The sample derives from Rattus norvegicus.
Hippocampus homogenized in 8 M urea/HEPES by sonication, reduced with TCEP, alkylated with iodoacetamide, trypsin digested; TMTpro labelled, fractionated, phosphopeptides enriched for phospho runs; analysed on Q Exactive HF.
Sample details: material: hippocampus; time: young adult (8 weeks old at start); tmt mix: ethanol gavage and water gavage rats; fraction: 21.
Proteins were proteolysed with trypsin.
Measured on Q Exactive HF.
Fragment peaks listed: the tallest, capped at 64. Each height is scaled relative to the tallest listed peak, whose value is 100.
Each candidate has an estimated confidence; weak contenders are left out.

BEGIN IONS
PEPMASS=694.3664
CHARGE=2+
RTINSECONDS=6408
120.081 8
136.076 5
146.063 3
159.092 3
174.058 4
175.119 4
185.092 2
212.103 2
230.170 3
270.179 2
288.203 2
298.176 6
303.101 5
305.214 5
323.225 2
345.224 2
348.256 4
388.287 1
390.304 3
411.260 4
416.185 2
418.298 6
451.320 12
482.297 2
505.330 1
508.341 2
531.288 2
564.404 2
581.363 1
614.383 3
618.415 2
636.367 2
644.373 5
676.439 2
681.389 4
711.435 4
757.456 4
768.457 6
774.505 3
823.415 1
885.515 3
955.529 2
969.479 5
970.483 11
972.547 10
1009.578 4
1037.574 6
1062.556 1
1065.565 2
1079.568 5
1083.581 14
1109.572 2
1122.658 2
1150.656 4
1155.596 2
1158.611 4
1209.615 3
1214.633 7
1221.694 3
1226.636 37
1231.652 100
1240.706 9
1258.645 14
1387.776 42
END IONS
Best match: [+42.0106]-MELSQLLNEIR
Conf.: good, 90%
Mods: acetylation on the N-terminus
Calculated mass: 1386.7177 Da
Intensity explained: 11%
Backbone bonds with an ion: 9 of 10
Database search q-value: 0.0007
From protein: RCG34143 (Krt222, A6HIX3)
Protein positions: 1-11
Taxon: Rattus norvegicus
Observed mass: 1386.718 Da
Order not shown by the fragments: N8-E9
Explained peaks: 175.119: y1 +R; 288.203: y2 +I; 531.288: y4 +NE; 644.373: y5 +L; 757.456: y6 +L; 885.515: y7 +Q; 972.547: y8 +S; 174.058: b1 +[+42.0106]-M; 303.101: b2 +E; 416.185: b3 +L; 955.529: y8-NH3; 146.063: a1